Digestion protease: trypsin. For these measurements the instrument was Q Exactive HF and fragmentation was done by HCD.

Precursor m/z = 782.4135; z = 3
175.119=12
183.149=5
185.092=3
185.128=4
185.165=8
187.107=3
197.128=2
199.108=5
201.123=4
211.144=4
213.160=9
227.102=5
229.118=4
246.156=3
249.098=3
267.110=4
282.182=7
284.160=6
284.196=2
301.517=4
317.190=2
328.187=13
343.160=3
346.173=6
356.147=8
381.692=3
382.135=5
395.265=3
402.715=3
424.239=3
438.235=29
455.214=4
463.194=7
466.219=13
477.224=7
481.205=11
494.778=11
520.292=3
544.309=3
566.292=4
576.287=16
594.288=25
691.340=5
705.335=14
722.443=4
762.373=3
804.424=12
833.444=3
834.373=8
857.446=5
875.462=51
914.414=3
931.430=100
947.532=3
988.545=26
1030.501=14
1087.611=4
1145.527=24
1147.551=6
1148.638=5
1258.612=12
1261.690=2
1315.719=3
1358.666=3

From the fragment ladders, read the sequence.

Charge 3+ and m/z 782.4135 put the neutral mass of the precursor at 2344.219 Da.

y ladder, read from the C-terminal end, beginning with water plus a proton (19.018):
y1 175.119: +156.101 = R
y2 246.156: +71.037 = A
y3 317.190: +71.034 = A
y4 477.224: +160.034 = C(+57.02)
y5 576.287: +99.063 = V
y6 705.335: +129.048 = E
y7 834.373: +129.038 = E
y8 931.430: +97.057 = P
y9 1030.501: +99.071 = V
y10 1145.527: +115.026 = D
y11 1258.612: +113.085 = L/I
Gap from the last y ion to MH+: 1086.61 = an unassigned stretch

Starting from a proton (1.007), the b series reads from the N-terminus:
b2 267.110: +266.103 = tentatively E + H, order unknown
b3 382.135: +115.025 = D
b4 481.205: +99.070 = V
b5 594.288: +113.083 = L/I
b6 691.340: +97.052 = P
b7 804.424: +113.084 = L/I
b8 875.462: +71.038 = A
b9 988.545: +113.083 = L/I
b10 1087.611: +99.066 = V
b12 1315.719: +228.108 = tentatively D + L/I, or E + V, or M + P, order unknown

The steps fix [266.103 Da]DVLPLALVLDVPEEVC[+57.0215]AAR, where a mass stands for residues that they leave open. I and L are not distinguished.

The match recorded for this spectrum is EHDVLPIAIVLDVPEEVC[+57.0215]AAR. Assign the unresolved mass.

266.103: EH, 266.102 by calculation
Peptide mass: 2344.210 Da (calculated).

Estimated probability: 98%
Marked peaks: [(175.119, "y1"), (246.156, "y2"), (317.190, "y3"), (477.224, "y4"), (576.287, "y5"), (705.335, "y6"), (834.373, "y7"), (931.430, "y8"), (466.219, "y8(2+)"), (1030.501, "y9"), (1145.527, "y10"), (1258.612, "y11"), (267.110, "b2"), (382.135, "b3"), (481.205, "b4"), (594.288, "b5"), (691.340, "b6"), (346.173, "b6(2+)"), (804.424, "b7"), (402.715, "b7(2+)"), (875.462, "b8"), (438.235, "b8(2+)"), (988.545, "b9"), (494.778, "b9(2+)"), (1087.611, "b10"), (544.309, "b10(2+)"), (1315.719, "b12"), (249.098, "b2-H2O"), (463.194, "b4-H2O"), (857.446, "b8-H2O"), (566.292, "a5"), (183.149, "int(LP-CO)"), (185.128, "int(IA)"), (185.165, "int(VL-CO)"), (197.128, "int(VP)"), (199.108, "int(PE-CO)"), (201.123, "int(LD-CO)"), (211.144, "int(LP)"), (213.160, "int(VL)"), (227.102, "int(PE)"), (229.118, "int(LD)"), (282.182, "int(PIA)"), (284.196, "int(AIV)"), (328.187, "int(DVL)"), (356.147, "int(PEE)"), (395.265, "int(LPIA)"), (455.214, "int(VPEE)")]